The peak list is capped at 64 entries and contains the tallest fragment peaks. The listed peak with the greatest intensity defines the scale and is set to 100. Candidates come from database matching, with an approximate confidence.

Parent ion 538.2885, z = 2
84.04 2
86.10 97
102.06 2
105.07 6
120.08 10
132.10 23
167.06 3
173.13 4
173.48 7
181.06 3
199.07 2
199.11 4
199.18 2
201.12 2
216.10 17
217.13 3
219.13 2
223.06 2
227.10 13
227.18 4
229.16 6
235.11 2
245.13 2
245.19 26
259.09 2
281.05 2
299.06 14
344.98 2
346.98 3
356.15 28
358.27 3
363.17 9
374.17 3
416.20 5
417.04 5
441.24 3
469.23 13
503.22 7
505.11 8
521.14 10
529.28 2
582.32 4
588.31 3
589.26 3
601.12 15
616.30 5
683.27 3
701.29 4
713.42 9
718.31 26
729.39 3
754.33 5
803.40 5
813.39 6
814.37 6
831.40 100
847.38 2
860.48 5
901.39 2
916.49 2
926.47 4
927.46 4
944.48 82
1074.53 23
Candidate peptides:
1. SQFPEEILL	99%
Molecular formula: C50H78N10O16
Monoisotopic mass: 1074.5597 Da
Share of listed intensity explained: 78%
Cleavages seen: 6 of 8
Source protein: E3 ubiquitin-protein ligase RNF213 (RNF213, Q63HN8)
Protein's organism: Homo sapiens
Annotation:
84.04 2 imm. E-H2O
86.10 97 imm. L/I
102.06 2 imm. E
105.07 6 ?
120.08 10 imm. F
132.10 23 y1
167.06 3 ?
173.13 4 ?
173.48 7 ?
181.06 3 ?
199.07 2 b2-NH3
199.11 4 internal PE-CO
199.18 2 ?
201.12 2 ?
216.10 17 b2
217.13 3 internal FP-CO
219.13 2 ?
223.06 2 ?
227.10 13 internal PE
227.18 4 y2-H2O
229.16 6 ?
235.11 2 ?
245.13 2 internal FP
245.19 26 y2
259.09 2 internal EE
281.05 2 ?
299.06 14 ?
344.98 2 ?
346.98 3 ?
356.15 28 internal PEE
358.27 3 y3
363.17 9 b3
374.17 3 internal FPE
416.20 5 ?
417.04 5 ?
441.24 3 ?
469.23 13 internal PEEI
503.22 7 internal FPEE
505.11 8 ?
521.14 10 ?
529.28 2 precursor-H2O^2
582.32 4 internal PEEIL
588.31 3 ?
589.26 3 b5
601.12 15 ?
616.30 5 ?
683.27 3 ?
701.29 4 b6-NH3
713.42 9 y6
718.31 26 b6
729.39 3 ?
754.33 5 ?
803.40 5 a7
813.39 6 b7-H2O
814.37 6 b7-NH3
831.40 100 b7
847.38 2 ?
860.48 5 y7
901.39 2 ?
916.49 2 a8
926.47 4 b8-H2O
927.46 4 b8-NH3
944.48 82 b8
1074.53 23 ?

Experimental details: Sample species: Homo sapiens. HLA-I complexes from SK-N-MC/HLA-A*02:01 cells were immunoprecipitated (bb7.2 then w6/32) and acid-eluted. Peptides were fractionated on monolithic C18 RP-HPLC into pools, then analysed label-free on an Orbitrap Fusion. The spectra come from peptides that were not subjected to protease digestion. What were the spectra measured on? Orbitrap Fusion.